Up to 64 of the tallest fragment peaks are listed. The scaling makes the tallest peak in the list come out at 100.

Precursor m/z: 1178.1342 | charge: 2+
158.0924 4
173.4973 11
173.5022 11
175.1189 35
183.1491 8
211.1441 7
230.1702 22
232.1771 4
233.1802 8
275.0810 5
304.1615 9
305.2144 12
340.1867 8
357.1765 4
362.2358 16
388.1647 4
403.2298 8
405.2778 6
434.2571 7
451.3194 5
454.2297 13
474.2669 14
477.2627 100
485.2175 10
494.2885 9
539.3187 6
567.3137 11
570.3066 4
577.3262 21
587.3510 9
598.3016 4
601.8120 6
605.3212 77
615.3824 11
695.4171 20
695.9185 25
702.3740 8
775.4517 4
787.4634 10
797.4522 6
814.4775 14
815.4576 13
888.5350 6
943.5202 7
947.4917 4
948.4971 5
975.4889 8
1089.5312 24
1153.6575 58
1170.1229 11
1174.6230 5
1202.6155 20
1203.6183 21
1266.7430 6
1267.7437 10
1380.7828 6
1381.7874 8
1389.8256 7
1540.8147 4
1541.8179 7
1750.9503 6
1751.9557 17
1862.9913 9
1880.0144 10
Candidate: (tmtpro)-GDQPLC(cam)NIPIENILAVER, probability 0.99
Modified residues: a TMTpro tag on the N-terminus and carbamidomethylation on C6 | Elemental formula: C96[13C]7H172N26[15N]2O32S | Monoisotopic mass: 2354.2589 Da | Precursor mass error: -2.1 ppm | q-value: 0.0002 | Precursor neutral mass: 2354.254 Da | Order not shown by the fragments: P9-I10, N12-I13
Peak annotations: 158.0924 = y1-NH3 | 175.1189 = y1 | 183.1491 = internal PL-CO | 211.1441 = internal PL | 275.0810 = internal C(cam)N | 304.1615 = y2 | 305.2144 = cleaved tag | 340.1867 = internal PIE | 357.1765 = internal IEN | 362.2358 = b1 | 388.1647 = internal LC(cam)N | 403.2298 = y3 | 454.2297 = internal DQPL | 474.2669 = y4 | 477.2627 = b2 | 485.2175 = internal PLC(cam)N | 567.3137 = internal PIENI | 577.3262 = y10²⁺ | 587.3510 = y5 | 598.3016 = internal PLC(cam)NI | 605.3212 = b3 | 702.3740 = b4 | 787.4634 = a5 | 797.4522 = b5-H2O | 814.4775 = y7 | 815.4576 = b5 | 943.5202 = y8 | 947.4917 = a6 | 948.4971 = a6 isotope | 975.4889 = b6 | 1089.5312 = b7 | 1153.6575 = y10 | 1174.6230 = a8 | 1202.6155 = b8 | 1203.6183 = b8 isotope | 1266.7430 = y11 | 1380.7828 = y12 | 1381.7874 = y12 isotope | 1540.8147 = y13 | 1541.8179 = y13 isotope | 1750.9503 = y15

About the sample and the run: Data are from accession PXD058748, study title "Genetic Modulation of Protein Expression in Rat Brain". The specimen is from Rattus norvegicus. Conditions of this sample: material: whole brain. The peptides result from digestion with trypsin. Fragmentation by HCD; spectra measured on Orbitrap Fusion.